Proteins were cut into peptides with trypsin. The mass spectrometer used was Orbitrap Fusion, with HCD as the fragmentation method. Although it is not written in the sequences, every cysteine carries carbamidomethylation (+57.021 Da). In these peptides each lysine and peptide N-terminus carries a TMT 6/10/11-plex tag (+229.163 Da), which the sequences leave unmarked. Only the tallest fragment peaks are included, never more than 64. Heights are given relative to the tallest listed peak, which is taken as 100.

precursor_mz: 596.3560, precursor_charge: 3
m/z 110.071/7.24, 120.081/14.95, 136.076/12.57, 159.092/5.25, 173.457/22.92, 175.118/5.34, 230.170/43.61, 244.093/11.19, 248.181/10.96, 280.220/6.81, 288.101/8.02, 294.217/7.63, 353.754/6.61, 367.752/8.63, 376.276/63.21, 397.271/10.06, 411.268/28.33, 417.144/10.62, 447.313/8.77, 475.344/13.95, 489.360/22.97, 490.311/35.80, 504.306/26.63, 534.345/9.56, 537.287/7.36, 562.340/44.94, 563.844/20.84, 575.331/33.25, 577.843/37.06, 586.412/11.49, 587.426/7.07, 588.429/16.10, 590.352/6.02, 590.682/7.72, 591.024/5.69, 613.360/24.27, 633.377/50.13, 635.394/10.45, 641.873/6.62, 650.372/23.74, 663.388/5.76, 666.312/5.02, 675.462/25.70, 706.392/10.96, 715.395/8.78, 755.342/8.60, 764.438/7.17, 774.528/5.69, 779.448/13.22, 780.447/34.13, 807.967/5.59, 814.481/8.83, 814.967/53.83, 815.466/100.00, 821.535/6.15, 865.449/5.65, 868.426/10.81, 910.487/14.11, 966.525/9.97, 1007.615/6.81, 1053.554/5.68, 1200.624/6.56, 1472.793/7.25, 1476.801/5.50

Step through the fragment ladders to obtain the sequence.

The precursor has m/z 596.3560 and charge 3+, which gives a neutral mass of 1786.046 Da.

y-ion series, C-terminus onward, starting at 19.018 (water plus a proton):
y1 376.276: +357.258 = K(+229.16)
y? 562.340: +186.064 = possibly W, or A + D, or E + G (order not shown)
y? 633.377: +71.037 = A
y? 780.447: +147.070 = F
y? 966.525: +186.078 = W
y? 1053.554: +87.029 = S
y? 1200.624: +147.070 = F
Going from the last y ion to the whole peptide (MH+): 586.43 = K(+229.16) with the terminal +229.16

The b ions, taken from the N-terminus, build up from a proton (1.007):
b1 587.426: +586.419 = K(+229.16) with the terminal +229.16
b3 821.535: +234.109 = possibly A + Y, or F + S, or H + P (order not shown)
b4 1007.615: +186.080 = W

Putting the steps together: KFSWFA<186.064>K. This is not a full sequence.

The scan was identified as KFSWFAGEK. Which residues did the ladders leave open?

- GE: calculated 186.064, observed 186.064
Its calculated mass is 1786.039 Da, and the precursor gives 1786.046.

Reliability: 99%
Peak labels: 120.081 -> immonium F, 159.092 -> immonium W, 230.170 -> cleaved tag, 294.217 -> b1++, 367.752 -> b2++, 376.276 -> y1+, 411.268 -> b3++, 504.306 -> b4++, 562.340 -> y3+, 577.843 -> b5++, 587.426 -> b1+, 590.352 -> precursor-H2O+++, 590.682 -> precursor-NH3+++, 613.360 -> b6++, 633.377 -> y4+, 641.873 -> b7++, 706.392 -> b8++, 780.447 -> y5+, 821.535 -> b3+, 966.525 -> y6+, 1007.615 -> b4+, 1053.554 -> y7+, 1200.624 -> y8+